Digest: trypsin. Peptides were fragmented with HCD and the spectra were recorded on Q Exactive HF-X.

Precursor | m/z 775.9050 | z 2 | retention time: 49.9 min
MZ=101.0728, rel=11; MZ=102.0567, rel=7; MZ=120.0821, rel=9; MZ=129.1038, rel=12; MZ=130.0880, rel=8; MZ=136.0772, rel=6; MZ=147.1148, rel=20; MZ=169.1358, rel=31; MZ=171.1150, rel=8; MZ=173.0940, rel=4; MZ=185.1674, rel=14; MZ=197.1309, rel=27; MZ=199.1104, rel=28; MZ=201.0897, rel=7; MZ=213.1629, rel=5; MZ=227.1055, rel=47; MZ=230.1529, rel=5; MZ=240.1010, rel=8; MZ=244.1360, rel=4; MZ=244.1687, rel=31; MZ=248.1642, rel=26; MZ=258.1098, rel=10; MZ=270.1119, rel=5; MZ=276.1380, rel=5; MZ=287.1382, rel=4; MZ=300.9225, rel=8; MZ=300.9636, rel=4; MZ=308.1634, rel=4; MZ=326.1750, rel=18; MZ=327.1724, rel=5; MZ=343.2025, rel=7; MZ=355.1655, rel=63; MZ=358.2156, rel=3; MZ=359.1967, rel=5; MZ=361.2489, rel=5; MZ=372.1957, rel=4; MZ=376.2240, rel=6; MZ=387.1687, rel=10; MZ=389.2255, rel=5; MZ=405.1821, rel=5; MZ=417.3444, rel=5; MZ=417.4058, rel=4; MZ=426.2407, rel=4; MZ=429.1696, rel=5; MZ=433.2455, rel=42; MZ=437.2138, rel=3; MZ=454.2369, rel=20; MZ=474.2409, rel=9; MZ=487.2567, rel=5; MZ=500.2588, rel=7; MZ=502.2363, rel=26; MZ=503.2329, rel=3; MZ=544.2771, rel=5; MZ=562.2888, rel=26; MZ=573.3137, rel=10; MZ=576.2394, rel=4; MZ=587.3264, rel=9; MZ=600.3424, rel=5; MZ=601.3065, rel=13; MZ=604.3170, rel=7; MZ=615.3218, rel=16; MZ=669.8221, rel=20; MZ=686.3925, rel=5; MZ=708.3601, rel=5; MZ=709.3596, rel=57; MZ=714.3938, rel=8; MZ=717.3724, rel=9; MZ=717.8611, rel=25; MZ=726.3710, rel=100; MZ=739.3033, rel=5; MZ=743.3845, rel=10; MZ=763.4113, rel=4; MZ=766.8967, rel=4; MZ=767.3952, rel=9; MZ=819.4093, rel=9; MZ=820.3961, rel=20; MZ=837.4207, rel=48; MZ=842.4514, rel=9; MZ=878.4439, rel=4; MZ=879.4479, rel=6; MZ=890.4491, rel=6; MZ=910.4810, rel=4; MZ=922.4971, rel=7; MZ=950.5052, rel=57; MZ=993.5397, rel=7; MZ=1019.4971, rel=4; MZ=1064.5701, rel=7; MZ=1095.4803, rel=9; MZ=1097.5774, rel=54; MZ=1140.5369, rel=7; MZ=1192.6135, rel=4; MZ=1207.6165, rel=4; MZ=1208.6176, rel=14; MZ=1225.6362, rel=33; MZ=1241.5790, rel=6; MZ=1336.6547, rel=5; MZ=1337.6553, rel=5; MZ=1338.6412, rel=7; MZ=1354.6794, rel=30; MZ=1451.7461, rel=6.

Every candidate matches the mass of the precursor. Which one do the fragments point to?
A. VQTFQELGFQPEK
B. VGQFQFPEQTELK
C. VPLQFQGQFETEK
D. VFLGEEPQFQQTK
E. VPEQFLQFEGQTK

Answer: E, VPEQFLQFEGQTK. Count of matched b and y ions: 4 for A, 2 for B, 5 for C, 4 for D and 18 for E.

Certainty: high
Annotation:
147.1148	y(1)
248.1642	y(2)
376.2240	y(3)
433.2455	y(4)
562.2888	y(5)
709.3596	y(6)
837.4207	y(7)
950.5052	y(8)
1097.5774	y(9)
1225.6362	y(10)
1354.6794	y(11)
1451.7461	y(12)
726.3710	y(12)^2
197.1309	b(2)
326.1750	b(3)
454.2369	b(4)
601.3065	b(5)
714.3938	b(6)
842.4514	b(7)
129.1038	y(1)-H2O
130.0880	y(1)-NH3
230.1529	y(2)-H2O
358.2156	y(3)-H2O
359.1967	y(3)-NH3
544.2771	y(5)-H2O
819.4093	y(7)-H2O
820.3961	y(7)-NH3
1207.6165	y(10)-H2O
1208.6176	y(10)-NH3
604.3170	y(10)-H2O^2
1337.6553	y(11)-NH3
717.3724	y(12)-H2O^2
717.8611	y(12)-NH3^2
308.1634	b(3)-H2O
169.1358	a(2)
426.2407	a(4)
573.3137	a(5)
686.3925	a(6)
766.8967	precursor-H2O^2
767.3952	precursor-NH3^2
199.1104	internal PE-CO
227.1055	internal PE
240.1010	internal EQ-H2O
258.1098	internal EQ
276.1380	internal QF
287.1382	internal GQT
355.1655	internal PEQ
387.1687	internal EQF-H2O
389.2255	internal QFL
405.1821	internal EQF
502.2363	internal PEQF
615.3218	internal PEQFL
743.3845	internal PEQFLQ
101.0728	imm. Q
102.0567	imm. E
120.0821	imm. F
Likely also present: AESAQAAFEDAVITK [z=2] - b(2) 201.0897, y(3) 361.2489, y(8) 922.4971, y(9) 993.5397, y(10) 1064.5701